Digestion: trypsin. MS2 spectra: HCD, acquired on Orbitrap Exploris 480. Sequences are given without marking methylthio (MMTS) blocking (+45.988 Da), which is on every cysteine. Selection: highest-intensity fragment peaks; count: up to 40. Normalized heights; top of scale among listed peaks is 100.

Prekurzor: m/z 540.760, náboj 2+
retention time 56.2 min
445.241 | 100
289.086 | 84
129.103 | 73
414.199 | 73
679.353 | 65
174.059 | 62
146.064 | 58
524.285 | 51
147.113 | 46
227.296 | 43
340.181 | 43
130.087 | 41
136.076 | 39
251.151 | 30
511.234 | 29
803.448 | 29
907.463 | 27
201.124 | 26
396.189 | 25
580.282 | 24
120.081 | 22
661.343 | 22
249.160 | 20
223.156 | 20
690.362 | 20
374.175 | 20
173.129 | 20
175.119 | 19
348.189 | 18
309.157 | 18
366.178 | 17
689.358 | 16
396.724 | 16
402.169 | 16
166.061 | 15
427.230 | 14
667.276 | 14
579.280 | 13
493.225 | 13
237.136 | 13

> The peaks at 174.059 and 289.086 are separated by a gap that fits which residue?
Measured gap 115.027 versus residue mass 115.027: a match to aspartate (D).

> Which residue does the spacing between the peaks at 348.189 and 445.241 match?
Delta = 97.052; match: proline (P) (residue mass 97.053).

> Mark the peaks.
* 129.103 = y1-H2O
* 130.087 = y1-NH3
* 146.064 = a1
* 147.113 = y1
* 174.059 = b1
* 223.156 = internal LH-CO
* 251.151 = internal LH
* 289.086 = b2
* 309.157 = internal PPGG
* 340.181 = y7^2+
* 348.189 = y4
* 366.178 = internal DLH
* 374.175 = a3
* 396.189 = internal PPGGS
* 396.724 = y8^2+
* 402.169 = b3
* 427.230 = y5-H2O
* 445.241 = y5
* 524.285 = y6-H2O
* 661.343 = y7-H2O
* 679.353 = y7
* 907.463 = y9

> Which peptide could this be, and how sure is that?
[+42.0106]-MDLHPPGGSK
P(correct): 0.98

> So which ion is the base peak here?
Assignment for m/z 445.241: y5, i.e. the last 5 residues (PGGSK), charge 1+.

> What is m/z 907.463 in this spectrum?
m/z 907.463 corresponds to y9, i.e. the last 9 residues (DLHPPGGSK), charge 1+.

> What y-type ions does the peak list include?
y1, y4, y5, y7, y8 and y9.